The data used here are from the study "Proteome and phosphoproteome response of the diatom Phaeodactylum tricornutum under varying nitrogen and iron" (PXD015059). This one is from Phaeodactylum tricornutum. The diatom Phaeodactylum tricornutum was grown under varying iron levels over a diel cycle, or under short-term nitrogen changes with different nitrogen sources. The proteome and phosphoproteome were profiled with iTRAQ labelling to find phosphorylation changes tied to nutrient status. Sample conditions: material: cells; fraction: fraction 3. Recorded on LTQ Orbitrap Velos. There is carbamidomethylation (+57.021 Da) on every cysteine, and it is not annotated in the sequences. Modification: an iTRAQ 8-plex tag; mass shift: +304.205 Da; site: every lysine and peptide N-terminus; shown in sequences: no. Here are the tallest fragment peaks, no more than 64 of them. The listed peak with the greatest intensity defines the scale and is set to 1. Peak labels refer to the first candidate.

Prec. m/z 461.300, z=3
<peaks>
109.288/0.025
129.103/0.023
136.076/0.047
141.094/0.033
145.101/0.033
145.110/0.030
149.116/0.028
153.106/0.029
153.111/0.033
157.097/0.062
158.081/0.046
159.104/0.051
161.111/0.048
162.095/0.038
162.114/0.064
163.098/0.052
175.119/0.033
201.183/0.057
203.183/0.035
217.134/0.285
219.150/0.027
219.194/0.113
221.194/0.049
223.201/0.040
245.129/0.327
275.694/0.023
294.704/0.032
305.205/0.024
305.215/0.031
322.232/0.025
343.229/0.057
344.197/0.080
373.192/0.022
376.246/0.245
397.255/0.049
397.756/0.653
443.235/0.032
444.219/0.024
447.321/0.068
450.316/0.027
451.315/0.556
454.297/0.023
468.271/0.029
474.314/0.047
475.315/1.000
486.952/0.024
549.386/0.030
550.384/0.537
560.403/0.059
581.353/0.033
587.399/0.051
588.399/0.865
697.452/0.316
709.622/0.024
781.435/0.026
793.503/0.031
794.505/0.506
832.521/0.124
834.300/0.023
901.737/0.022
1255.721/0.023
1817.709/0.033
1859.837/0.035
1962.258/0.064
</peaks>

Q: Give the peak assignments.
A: internal-PF-28 = 217.134 | internal-PF = 245.129 | y2^2 = 275.694 | intact tag = 305.215 | internal-PFV = 344.197 | b1 = 376.246 | y4^2 = 397.756 | a2 = 447.321 | y1 = 451.315 | y5^2 = 454.297 | b2 = 475.315 | y2 = 550.384 | a3 = 560.403 | b3 = 588.399 | y3 = 697.452 | y4 = 794.505 | b5 = 832.521

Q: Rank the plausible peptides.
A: AVIPFVK (prob. 99%)

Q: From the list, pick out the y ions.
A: y1, y2, y3, y4 and y5.